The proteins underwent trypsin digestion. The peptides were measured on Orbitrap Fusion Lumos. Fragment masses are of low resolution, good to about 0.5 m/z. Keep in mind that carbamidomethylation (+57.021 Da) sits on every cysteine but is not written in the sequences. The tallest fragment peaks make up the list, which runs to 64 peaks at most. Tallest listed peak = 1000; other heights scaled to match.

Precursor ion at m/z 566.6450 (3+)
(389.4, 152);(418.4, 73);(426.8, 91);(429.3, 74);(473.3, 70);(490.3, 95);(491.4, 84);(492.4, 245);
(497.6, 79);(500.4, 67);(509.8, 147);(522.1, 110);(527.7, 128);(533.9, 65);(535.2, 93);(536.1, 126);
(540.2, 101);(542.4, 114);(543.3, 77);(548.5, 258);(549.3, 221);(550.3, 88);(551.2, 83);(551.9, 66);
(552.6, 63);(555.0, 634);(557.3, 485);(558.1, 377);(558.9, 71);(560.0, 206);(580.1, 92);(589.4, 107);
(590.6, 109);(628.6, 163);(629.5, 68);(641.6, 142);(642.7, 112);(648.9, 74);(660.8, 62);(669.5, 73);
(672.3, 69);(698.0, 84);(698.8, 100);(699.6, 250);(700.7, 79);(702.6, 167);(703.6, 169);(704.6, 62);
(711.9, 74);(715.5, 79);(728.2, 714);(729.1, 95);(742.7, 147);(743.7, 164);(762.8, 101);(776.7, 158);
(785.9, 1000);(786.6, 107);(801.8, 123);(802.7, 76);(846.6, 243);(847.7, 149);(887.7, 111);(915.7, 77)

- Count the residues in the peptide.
  16 residues.

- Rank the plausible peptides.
  KDGTVTIHFAPAIAEK, good

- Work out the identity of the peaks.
  426.8 -> b8++; 492.4 -> y9++; 500.4 -> b9++; 536.1 -> b10++; 628.6 -> y6; 629.5 -> y6 iso1; 699.6 -> y7 or y13++; 715.5 -> b7; 728.2 -> y14++; 776.7 -> b15++ or y15-H2O++; 785.9 -> y15++; 846.6 -> y8; 847.7 -> y8 iso1

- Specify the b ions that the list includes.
  b7, b8, b9 and b10.